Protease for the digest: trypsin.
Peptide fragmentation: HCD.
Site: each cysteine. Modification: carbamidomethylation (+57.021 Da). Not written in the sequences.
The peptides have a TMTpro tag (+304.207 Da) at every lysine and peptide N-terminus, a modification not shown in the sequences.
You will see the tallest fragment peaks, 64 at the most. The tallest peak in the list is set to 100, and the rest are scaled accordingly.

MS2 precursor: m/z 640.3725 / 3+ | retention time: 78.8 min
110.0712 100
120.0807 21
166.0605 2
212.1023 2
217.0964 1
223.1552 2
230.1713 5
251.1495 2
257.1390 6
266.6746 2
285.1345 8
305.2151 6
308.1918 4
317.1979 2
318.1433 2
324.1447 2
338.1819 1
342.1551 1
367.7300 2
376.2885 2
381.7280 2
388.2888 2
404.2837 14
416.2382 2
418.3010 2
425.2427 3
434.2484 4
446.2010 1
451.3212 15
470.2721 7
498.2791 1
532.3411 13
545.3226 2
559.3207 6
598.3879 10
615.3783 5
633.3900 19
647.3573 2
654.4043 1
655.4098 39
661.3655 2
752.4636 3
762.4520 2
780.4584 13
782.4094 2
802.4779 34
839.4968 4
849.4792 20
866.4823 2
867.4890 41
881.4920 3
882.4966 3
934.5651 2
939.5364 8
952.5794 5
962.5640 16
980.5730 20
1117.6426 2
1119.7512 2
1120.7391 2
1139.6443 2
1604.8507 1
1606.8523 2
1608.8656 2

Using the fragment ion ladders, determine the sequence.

Neutral mass 1918.096 Da (precursor m/z 640.3725, 3+).

The y ladder begins at 19.018 (water plus a proton) and is read from the C-terminus:
y1 451.3212: +432.3034 = K(+304.21)
y2 598.3879: +147.0667 = F
y3 655.4098: +57.0219 = G
y4 802.4779: +147.0681 = F
y5 939.5364: +137.0585 = H
y7 1139.6443: +200.1079 = possibly L/I + S, or T + V
Going from the last y ion to the whole peptide (MH+): 779.46 = a gap, left open

b series, N-terminal residue first, counted from a proton (1.007):
b1 404.2837: +403.2764 = V with the terminal +304.21
b2 532.3411: +128.0574 = Q
b3 633.3900: +101.0489 = T
b4 780.4584: +147.0684 = F
b5 867.4890: +87.0306 = S
b6 980.5730: +113.0840 = L/I
b7 1117.6426: +137.0696 = H

The match is VQTFSIHFGFK (calculated mass 1918.096 Da). Caveat: nothing in these steps tells L from I.

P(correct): 99%
Fragment ions: y1 +K at 451.3212 | y2 +F at 598.3879 | y3 +G at 655.4098 | y4 +F at 802.4779 | y5 +H at 939.5364 | y5++ at 470.2721 | y7 +SI at 1139.6443 | b1 +V at 404.2837 | b2 +Q at 532.3411 | b3 +T at 633.3900 | b4 +F at 780.4584 | b5 +S at 867.4890 | b6 +I at 980.5730 | b7 +H at 1117.6426 | b7++ at 559.3207 | b9++ +FG at 661.3655 | b3-H2O at 615.3783 | b4-H2O at 762.4520 | b5-H2O at 849.4792 | b6-H2O at 962.5640 | a1 at 376.2885 | a4 at 752.4636 | a5 at 839.4968 | a6 at 952.5794 | int IH-CO at 223.1552 | int IH at 251.1495 | int HF-CO at 257.1390 | int HF at 285.1345 | int SIH at 338.1819 | int HFG at 342.1551 | imm. H at 110.0712 | imm. F at 120.0807 | intact tag at 305.2151